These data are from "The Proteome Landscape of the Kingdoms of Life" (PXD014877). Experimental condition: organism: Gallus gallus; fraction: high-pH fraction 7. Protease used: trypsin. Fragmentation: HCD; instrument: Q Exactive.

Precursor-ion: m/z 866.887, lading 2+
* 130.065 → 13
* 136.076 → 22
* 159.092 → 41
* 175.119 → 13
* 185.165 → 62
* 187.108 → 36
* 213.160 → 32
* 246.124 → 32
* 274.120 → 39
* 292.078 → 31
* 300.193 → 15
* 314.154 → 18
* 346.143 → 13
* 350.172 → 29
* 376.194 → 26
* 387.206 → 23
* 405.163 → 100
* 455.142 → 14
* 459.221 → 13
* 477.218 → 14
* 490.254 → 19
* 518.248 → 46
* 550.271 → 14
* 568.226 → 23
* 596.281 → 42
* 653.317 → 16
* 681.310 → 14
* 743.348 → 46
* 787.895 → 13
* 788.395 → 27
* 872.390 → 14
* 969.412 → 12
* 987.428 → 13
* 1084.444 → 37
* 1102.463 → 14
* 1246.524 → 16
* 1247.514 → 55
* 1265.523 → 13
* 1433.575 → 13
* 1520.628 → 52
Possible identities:
1. LVSWYDN[-17.0265]EFGYSNR (75%)
Precursor neutral mass: 1731.759 Da
Labelled peaks:
* 130.065 → 13 none
* 136.076 → 22 immonium Y
* 159.092 → 41 immonium W
* 175.119 → 13 y(1)+
* 185.165 → 62 a(2)+
* 187.108 → 36 internal VS
* 213.160 → 32 b(2)+
* 246.124 → 32 internal SW-CO
* 274.120 → 39 internal SW
* 292.078 → 31 none
* 300.193 → 15 b(3)+
* 314.154 → 18 none
* 346.143 → 13 none
* 350.172 → 29 none
* 376.194 → 26 y(3)+
* 387.206 → 23 none
* 405.163 → 100 none
* 455.142 → 14 none
* 459.221 → 13 none
* 477.218 → 14 none
* 490.254 → 19 none
* 518.248 → 46 none
* 550.271 → 14 none
* 568.226 → 23 none
* 596.281 → 42 y(5)+
* 653.317 → 16 none
* 681.310 → 14 none
* 743.348 → 46 y(6)+
* 787.895 → 13 none
* 788.395 → 27 none
* 872.390 → 14 y(7)+
* 969.412 → 12 y(8)+
* 987.428 → 13 none
* 1084.444 → 37 y(9)+
* 1102.463 → 14 none
* 1246.524 → 16 none
* 1247.514 → 55 y(10)+
* 1265.523 → 13 none
* 1433.575 → 13 y(11)+
* 1520.628 → 52 y(12)+